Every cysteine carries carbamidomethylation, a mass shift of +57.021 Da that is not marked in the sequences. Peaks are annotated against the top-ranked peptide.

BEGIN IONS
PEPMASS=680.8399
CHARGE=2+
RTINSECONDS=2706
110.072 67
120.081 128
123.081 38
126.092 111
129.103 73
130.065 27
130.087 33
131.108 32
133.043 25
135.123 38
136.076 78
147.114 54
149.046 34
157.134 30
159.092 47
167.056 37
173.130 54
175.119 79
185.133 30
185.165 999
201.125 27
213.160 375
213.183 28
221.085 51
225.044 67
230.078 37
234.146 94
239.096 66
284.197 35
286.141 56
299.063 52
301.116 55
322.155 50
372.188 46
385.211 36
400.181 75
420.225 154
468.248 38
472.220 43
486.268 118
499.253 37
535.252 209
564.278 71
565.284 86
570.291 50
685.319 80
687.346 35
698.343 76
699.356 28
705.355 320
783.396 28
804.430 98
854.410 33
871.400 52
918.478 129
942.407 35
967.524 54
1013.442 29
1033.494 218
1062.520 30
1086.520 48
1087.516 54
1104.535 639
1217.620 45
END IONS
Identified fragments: 147.11 = y1 +K, 234.15 = y2 +S, 420.23 = y3 +W, 535.25 = y4 +D, 213.16 = b2 +VI, 284.20 = b3 +A, 564.28 = b9 2+, 129.10 = y1-H2O, 130.09 = y1-NH3, 185.17 = a2, 301.12 = internal ADN, 400.18 = internal ADNV, 159.09 = imm W
Possible identities:
  VIADNVK[Malonyl]DWSK (almost certain)
Calculated monoisotopic mass: 1359.6670 Da; Precursor mass error: -1.3 ppm; Taxon: Mus musculus

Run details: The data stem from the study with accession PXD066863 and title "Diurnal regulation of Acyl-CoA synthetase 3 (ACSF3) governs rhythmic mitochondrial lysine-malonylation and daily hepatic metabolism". Organism: Mus musculus. The study asks how the mitochondrial enzyme ACSF3 drives daily rhythms of protein lysine malonylation and hepatic metabolism. Livers from control shRNA and Acsf3 knockdown mice were collected around the clock, spiked with a common heavy SILAC liver reference, and malonylated peptides were enriched and quantified. Conditions of this sample: material: liver; genotype: Acsf3 knockdown (sh-Acsf3); time: 21 hour; extract: anti-malonyl-lysine antibody enrichment; spike-in: heavy SILAC liver reference mix. The enzyme used for digestion was trypsin. The spectra come from Orbitrap Exploris 480, and fragmentation was by HCD.